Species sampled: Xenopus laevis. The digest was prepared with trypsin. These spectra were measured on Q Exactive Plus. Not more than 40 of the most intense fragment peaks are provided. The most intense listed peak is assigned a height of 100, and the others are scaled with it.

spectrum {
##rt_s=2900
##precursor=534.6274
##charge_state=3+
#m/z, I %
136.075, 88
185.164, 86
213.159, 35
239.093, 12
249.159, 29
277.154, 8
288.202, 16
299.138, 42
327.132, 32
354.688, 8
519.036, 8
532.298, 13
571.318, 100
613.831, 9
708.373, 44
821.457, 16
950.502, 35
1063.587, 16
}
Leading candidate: VLYYLEIHPGELR
Assignment confidence: high, 99%
Also possible: none
PTMs: none
Molecular formula: C76H116N18O20
Precursor error: -0.6 ppm
Protein match: DNA damage-binding protein 1 (ddb1, Q6P6Z0)
Position in protein: 515-527
Protein's organism: Xenopus laevis
Order taken from the database: V1-L2, P9-E11, L12-R13
Peak identities: 571.318 (y5), 136.075 (Imm-Y), 185.164 (a2), 708.373 (y6), 299.138 (int. YY-CO), 950.502 (y8), 213.159 (b2), 327.132 (int. YY), 1063.587 (y9), 288.202 (y2), 821.457 (y7), 532.298 (y9^2+), 613.831 (y10^2+), 277.154 (y5-H2O^2+), 354.688 (y6^2+)